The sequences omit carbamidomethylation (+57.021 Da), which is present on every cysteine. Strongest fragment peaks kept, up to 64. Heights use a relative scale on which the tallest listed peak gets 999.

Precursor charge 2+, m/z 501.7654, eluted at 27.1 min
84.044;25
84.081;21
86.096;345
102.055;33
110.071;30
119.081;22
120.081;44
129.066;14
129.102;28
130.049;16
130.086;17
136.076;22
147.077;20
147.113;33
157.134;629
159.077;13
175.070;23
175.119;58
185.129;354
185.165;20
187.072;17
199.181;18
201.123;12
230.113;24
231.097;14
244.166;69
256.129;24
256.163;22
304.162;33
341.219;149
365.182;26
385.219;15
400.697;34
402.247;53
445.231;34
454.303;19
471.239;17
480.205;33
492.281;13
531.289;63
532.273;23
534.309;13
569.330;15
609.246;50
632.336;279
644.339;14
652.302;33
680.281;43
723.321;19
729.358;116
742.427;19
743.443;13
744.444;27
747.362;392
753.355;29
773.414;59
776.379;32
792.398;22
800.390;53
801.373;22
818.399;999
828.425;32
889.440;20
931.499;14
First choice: ALAAKEDER (0.98)
Mods: none | Calculated mass: 1001.5142 Da | Error: +2.1 ppm | Share of listed intensity explained: 66% | Cleavages seen: 4 of 8 | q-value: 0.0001 | Organism: Toxoplasma gondii | Order not fixed by the main ion series: A1-L2, A4-D7
Annotated peaks: [(175.12, "y1"), (304.16, "y2"), (747.36, "y6"), (818.40, "y7"), (185.13, "b2"), (256.16, "b3"), (729.36, "y6-H2O"), (365.18, "y6-H2O++"), (800.39, "y7-H2O"), (801.37, "y7-NH3"), (400.70, "y7-H2O++"), (157.13, "a2"), (84.04, "immonium E-H2O"), (84.08, "immonium K-NH3"), (86.10, "immonium L/I"), (102.06, "immonium E")]
Probably mixed in: RCYEAATCTFPK (3+, m/z 501.90): y1 147.11, y2 244.17, b3 480.21, y4 492.28, b4 609.25, b5 680.28, y6 753.36

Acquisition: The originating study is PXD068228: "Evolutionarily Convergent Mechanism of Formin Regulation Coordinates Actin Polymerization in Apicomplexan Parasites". Sample origin: Toxoplasma gondii ME49. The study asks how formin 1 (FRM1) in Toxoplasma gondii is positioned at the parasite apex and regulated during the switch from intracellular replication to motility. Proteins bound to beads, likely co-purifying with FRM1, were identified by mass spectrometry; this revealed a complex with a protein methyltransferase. The sample: strain: ME49; extract: in-gel tryptic digest. The digestion used trypsin. Note that the instrument was Orbitrap Eclipse.